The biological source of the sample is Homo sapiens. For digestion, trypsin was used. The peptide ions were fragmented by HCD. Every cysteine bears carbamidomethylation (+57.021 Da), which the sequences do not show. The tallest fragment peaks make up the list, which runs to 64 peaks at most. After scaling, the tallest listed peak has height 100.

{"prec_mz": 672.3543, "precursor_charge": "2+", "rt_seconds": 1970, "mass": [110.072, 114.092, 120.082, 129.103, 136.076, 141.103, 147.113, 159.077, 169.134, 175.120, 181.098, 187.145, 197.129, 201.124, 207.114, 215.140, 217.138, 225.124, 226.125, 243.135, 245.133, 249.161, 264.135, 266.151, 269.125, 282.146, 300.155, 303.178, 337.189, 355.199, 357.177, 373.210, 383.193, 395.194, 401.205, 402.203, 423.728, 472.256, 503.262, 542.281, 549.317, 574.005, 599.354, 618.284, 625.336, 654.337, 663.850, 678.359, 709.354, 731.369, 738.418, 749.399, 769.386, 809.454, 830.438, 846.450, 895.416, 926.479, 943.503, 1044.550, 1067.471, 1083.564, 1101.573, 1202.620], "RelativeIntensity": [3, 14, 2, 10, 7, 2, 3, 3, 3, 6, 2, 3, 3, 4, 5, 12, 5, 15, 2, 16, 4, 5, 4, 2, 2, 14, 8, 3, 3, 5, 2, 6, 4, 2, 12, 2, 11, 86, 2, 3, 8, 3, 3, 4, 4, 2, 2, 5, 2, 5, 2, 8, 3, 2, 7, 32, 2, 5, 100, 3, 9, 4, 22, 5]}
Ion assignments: y1 at 175.120; y2 at 303.178; y4 at 549.317; y5 at 678.359; y6 at 749.399; y7 at 846.450; y7++ at 423.728; y8 at 943.503; y8++ at 472.256; y9 at 1044.550; y10 at 1101.573; y11 at 1202.620; b2 at 243.135; b3 at 300.155; b4 at 401.205; y8-NH3 at 926.479; y10-H2O at 1083.564; y10-H2O++ at 542.281; b2-H2O at 225.124; b3-H2O at 282.146; b4-H2O at 383.193; a1 at 114.092; a2 at 215.140; a4 at 373.210; TG internal at 159.077; PPA internal at 266.151; TGTP internal at 357.177; PPAE internal at 395.194; imm F at 120.082; b2-H2O isotope at 226.125
Putative peptide: [+42.0106]-VTGTPPAEFVQR - 0.99
Modified residues: acetylation on the N-terminus | Calculated mass: 1342.6881 Da | Precursor error: +4.4 ppm | Bonds covered: 10 of 11 | Protein: Mitogen-activated protein kinase 12 (MAPK12, P53778) | Taxon: Homo sapiens | Measured neutral mass: 1342.694 Da